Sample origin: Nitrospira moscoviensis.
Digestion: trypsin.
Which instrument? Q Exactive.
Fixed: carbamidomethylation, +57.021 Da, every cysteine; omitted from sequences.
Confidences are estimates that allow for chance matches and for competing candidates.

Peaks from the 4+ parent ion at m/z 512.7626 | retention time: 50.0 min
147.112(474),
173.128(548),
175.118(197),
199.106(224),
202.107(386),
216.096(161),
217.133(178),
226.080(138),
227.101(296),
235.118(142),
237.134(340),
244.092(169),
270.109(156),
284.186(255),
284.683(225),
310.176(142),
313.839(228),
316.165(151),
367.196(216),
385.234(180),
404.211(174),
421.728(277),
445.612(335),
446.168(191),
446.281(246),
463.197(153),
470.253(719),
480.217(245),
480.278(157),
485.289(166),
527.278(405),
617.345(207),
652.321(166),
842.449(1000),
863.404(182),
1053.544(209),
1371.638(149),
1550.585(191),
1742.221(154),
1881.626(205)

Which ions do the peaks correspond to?
147.112 y1+, 310.176 y2+, 367.196 y3+, 480.278 y4+, 617.345 y5+, 842.449 y7+, 421.728 y7++, 470.253 y8++, 313.839 y8+++, 1053.544 y10+, 527.278 y10++, 244.092 b2+, 480.217 b4+, 652.321 b13++, 226.080 b2-H2O+, 463.197 b4-NH3+, 216.096 a2+, 235.118 internal-HP, 237.134 internal-VH, 316.165 internal-PFA

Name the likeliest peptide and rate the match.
{"NEVHPFASIGGPPQHLGYK": 0.99}

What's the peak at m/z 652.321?
The annotation at m/z 652.321 is b13++, which stands for the first 13 residues (NEVHPFASIGGPP), charge 2+.

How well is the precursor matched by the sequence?
The calculated m/z comes out at 512.7642, for an error of -3.1 ppm.

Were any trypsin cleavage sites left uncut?
No site was missed.